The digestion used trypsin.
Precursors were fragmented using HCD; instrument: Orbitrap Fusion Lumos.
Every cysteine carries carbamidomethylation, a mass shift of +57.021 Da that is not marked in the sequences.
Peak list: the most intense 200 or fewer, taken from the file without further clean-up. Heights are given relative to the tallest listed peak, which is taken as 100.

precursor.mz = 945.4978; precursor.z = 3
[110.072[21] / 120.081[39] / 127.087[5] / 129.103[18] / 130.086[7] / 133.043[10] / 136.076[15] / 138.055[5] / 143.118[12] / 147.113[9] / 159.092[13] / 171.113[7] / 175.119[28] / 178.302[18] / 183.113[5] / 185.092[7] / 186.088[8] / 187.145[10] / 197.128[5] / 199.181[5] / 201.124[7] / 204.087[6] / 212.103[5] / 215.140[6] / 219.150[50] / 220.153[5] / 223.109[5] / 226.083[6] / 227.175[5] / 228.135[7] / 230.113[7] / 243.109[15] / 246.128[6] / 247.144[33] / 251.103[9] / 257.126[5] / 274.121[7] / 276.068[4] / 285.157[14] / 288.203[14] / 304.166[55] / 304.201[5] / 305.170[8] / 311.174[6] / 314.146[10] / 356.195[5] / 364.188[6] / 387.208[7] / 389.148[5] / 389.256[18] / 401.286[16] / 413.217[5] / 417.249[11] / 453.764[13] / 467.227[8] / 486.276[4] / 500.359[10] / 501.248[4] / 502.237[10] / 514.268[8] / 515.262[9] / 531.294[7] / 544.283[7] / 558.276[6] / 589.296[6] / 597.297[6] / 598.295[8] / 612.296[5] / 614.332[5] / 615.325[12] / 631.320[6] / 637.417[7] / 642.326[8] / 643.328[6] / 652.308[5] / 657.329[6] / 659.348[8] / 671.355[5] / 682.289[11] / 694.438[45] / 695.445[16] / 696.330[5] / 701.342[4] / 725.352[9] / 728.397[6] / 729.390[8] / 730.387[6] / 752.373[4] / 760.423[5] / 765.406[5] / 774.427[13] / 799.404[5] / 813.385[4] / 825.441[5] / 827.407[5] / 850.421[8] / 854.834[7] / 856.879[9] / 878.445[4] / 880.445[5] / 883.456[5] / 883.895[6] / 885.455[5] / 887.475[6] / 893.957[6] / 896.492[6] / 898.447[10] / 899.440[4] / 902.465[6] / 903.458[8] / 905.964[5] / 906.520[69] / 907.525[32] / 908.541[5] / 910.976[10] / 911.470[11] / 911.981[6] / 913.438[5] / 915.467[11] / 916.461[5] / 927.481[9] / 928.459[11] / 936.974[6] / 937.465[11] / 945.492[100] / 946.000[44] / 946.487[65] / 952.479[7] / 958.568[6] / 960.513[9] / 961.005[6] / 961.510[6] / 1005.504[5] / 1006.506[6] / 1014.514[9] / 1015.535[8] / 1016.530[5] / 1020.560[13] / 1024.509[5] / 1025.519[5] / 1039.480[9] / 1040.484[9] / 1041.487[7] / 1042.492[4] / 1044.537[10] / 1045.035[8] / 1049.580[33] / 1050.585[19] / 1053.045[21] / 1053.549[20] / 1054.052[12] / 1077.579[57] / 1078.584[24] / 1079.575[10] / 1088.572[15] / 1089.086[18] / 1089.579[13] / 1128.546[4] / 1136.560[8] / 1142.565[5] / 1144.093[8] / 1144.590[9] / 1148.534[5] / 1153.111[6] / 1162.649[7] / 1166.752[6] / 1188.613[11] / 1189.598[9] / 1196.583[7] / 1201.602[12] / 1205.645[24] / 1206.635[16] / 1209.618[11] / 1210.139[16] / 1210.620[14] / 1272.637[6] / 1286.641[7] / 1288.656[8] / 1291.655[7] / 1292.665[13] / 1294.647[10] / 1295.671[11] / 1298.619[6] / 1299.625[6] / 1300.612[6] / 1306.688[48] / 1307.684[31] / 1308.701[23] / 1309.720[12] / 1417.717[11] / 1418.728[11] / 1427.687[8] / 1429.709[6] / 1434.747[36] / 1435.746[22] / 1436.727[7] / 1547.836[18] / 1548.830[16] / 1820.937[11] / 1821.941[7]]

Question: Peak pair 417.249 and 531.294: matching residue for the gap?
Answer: The difference is 114.045, which corresponds to asparagine (N), residue mass 114.043.

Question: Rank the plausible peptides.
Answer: FVGINQAGQVCLLQTQGNPDGHVILR - 99%

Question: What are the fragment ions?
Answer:
imm. H: 110.072
imm. F: 120.081
imm. C(cam): 133.043
internal GI-CO: 143.118
internal GI: 171.113
y1: 175.119
internal GQ: 186.088
internal LL-CO: 199.181
internal NP: 212.103
a2: 219.150
a2 isotope: 220.153
internal LL: 227.175
internal IN: 228.135
internal QT: 230.113
internal NQ: 243.109
internal CL-CO: 246.128
b2: 247.144
internal QAG: 257.126
internal CL: 274.121
internal GIN: 285.157
y2: 288.203
b3: 304.166
b3 isotope: 305.170
internal NQA: 314.146
internal INQ: 356.195
internal CLL: 387.208
a4: 389.256
y3: 401.286
internal GINQ: 413.217
b4: 417.249
y8++: 453.764
internal VCLL: 486.276
y4: 500.359
internal QVCL: 501.248
b5-NH3: 514.268
internal CLLQ: 515.262
b5: 531.294
y5: 637.417
b6-NH3: 642.326
b6-NH3 isotope: 643.328
b6: 659.348
y6: 694.438
y6 isotope: 695.445
y14-H2O++: 765.406
y14++: 774.427
a9: 887.475
b9-NH3: 898.447
y16-NH3++: 902.465
y8: 906.520
y8 isotope: 907.525
y16++: 910.976
y16++ isotope: 911.470
b9: 915.467
parent+++: 945.492
y17++: 960.513
y18-H2O++: 1015.535
y9: 1020.560
y19-NH3++: 1044.537
y19-NH3++ isotope: 1045.035
y19++: 1053.045
y19++ isotope: 1053.549
y19++ 2nd isotope: 1054.052
y10: 1077.579
y10 isotope: 1078.584
y20++: 1088.572
y21-NH3++: 1144.093
y21-NH3++ isotope: 1144.590
y11-NH3: 1188.613
y11: 1205.645
y22++: 1209.618
y12: 1306.688
y12 isotope: 1307.684
y13-NH3: 1417.717
y13-NH3 isotope: 1418.728
y13: 1434.747
y13 isotope: 1435.746
y14: 1547.836
y14 isotope: 1548.830
y16: 1820.937
y16 isotope: 1821.941